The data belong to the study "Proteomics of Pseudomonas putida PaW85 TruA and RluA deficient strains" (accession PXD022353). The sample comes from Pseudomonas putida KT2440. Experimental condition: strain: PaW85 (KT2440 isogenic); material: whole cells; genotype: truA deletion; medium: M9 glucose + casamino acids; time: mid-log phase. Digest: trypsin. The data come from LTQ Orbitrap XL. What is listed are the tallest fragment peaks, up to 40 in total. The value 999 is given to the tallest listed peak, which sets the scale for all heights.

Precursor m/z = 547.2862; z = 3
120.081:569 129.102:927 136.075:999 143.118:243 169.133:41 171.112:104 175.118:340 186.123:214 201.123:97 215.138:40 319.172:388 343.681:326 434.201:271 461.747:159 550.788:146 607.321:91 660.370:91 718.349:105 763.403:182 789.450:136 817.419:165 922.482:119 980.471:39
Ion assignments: 175.118 y1, 319.172 y3, 434.201 y4, 660.370 y6, 922.482 y8, 461.747 y8++, 718.349 b6, 817.419 b7, 980.471 b8, 120.081 F immonium, 136.075 Y immonium
Proposed peptides:
#1 LRDEFGVYLIDSGR 45%
#2 LRDEFGVYIIDSGR 45%
Precursor neutral mass: 1638.837 Da